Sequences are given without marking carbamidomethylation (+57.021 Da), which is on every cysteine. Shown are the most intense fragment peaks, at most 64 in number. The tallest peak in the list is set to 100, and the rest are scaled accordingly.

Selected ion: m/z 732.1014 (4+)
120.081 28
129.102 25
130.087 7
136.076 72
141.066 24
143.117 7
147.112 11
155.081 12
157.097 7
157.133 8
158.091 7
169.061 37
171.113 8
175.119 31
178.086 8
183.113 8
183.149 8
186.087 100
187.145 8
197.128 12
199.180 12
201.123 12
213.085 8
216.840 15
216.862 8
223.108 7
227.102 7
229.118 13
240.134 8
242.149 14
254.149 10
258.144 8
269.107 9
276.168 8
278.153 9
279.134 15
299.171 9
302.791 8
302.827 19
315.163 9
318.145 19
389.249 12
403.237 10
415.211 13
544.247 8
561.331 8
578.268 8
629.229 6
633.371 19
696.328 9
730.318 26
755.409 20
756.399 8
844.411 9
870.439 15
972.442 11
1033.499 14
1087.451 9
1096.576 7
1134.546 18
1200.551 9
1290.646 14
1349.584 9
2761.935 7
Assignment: ANLPGYLGNCHASGTVILDELGEEHMK (0.90)
Modifications: only the fixed ones; Chemical formula: C125H197N35O42S2; Error: -1.1 ppm; Cleavages seen: 9 of 26; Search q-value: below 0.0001; Measured neutral mass: 2924.376 Da
Ion assignments: 186.087 (b2), 136.076 (imm Y), 169.061 (b2-NH3), 730.318 (y6), 129.102 (y1-H2O), 318.145 (internal-PGY), 415.211 (y3), 972.442 (y8), 147.112 (y1), 1200.551 (y10), 299.171 (b3), 278.153 (y2), 240.134 (internal-GTV-H2O), 258.144 (internal-GTV), 544.247 (y4), 158.091 (a2), 130.087 (y1-NH3)

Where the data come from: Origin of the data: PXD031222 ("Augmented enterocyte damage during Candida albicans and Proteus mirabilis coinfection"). Organisms in this study: Candida albicans and Proteus mirabilis HI4320. The sample was digested using trypsin. Data were collected on Q Exactive HF.